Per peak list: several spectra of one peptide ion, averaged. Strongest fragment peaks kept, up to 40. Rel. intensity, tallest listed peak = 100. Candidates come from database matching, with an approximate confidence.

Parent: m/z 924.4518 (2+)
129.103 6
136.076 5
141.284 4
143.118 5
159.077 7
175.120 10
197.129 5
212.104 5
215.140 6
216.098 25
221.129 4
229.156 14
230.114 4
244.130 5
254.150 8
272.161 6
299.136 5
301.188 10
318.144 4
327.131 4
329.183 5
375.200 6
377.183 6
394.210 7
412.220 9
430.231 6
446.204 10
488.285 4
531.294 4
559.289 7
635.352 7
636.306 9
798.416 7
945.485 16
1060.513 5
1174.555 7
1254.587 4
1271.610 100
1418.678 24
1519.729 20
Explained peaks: 136.076 -> imm Y; 159.077 -> b_2; 175.120 -> y_1; 197.129 -> internal LT-H2O; 212.104 -> internal PN; 215.140 -> internal LT; 216.098 -> b_3; 254.150 -> internal GLT-H2O; 272.161 -> internal GLT; 301.188 -> a_4; 327.131 -> internal PND; 329.183 -> b_4; 375.200 -> y_3; 412.220 -> b_5-H2O; 430.231 -> b_5; 488.285 -> y_4; 559.289 -> b_6-H2O; 635.352 -> y_5; 636.306 -> y_10++; 798.416 -> y_6; 945.485 -> y_7; 1060.513 -> y_8; 1174.555 -> y_9; 1254.587 -> y_10-NH3; 1271.610 -> y_10; 1418.678 -> y_11; 1519.729 -> y_12
Possible peptides:
- SAGLTFPNDFYFLAER: very strong
Modifications: none
Chemical formula: C87H122N20O25
Backbone bonds with an ion: 13 of 15
Order not fixed by the main ion series: S1-A2, A14-E15

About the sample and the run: Sample source (organism): Escherichia coli. Fragmented by HCD.